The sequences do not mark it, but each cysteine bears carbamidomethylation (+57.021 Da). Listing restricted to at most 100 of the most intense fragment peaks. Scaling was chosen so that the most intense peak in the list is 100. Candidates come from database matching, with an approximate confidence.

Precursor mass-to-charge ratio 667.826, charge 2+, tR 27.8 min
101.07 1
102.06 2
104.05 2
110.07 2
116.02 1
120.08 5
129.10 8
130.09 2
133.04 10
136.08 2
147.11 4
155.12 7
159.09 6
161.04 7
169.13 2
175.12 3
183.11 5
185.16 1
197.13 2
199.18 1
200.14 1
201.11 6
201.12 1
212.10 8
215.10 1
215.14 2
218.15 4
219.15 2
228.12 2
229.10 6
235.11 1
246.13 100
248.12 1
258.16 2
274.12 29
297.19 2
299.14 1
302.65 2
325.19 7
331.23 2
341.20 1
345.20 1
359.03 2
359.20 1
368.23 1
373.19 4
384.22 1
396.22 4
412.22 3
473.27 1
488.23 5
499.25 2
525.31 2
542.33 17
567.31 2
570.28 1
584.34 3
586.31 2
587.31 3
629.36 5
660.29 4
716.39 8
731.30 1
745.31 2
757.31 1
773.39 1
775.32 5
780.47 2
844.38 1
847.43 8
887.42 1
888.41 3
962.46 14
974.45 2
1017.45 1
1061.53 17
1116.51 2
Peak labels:
147.11 y_1 +K
218.15 y_2 +A
331.23 y_3 +I
542.33 y_5 +PN
629.36 y_6 +S
716.39 y_7 +S
847.43 y_8 +M
962.46 y_9 +D
1061.53 y_10 +V
274.12 b_2 +CI
373.19 b_3 +V
129.10 y_1-H2O
130.09 y_1-NH3
200.14 y_2-H2O
201.12 y_2-NH3
775.32 b_7-H2O
133.04 a_1
246.13 a_2
345.20 a_3
212.10 internal PN
215.10 internal VD
299.14 internal SPN
325.19 internal PNI
396.22 internal PNIA
412.22 internal SPNI
104.05 imm. M
Suggested sequence: CIVDMSSPNIAK
Estimated confidence: 99%
Runners-up: none in contention
Modified residues: only the fixed ones; Explained intensity: 69%; Bond coverage: 9 of 11; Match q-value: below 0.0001; From protein: arginine--tRNA ligase (EmuJ_000348100, A0A068XVN0); Position in protein: 195-206; Order not shown by the fragments: C1-I2, P8-N9

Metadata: Organism: Echinococcus multilocularis. Sample details: material: metacestode vesicle tissue; method: nanoLC C18, Q Exactive, data-dependent label-free. Proteolytic enzyme: trypsin. The method of fragmentation was HCD.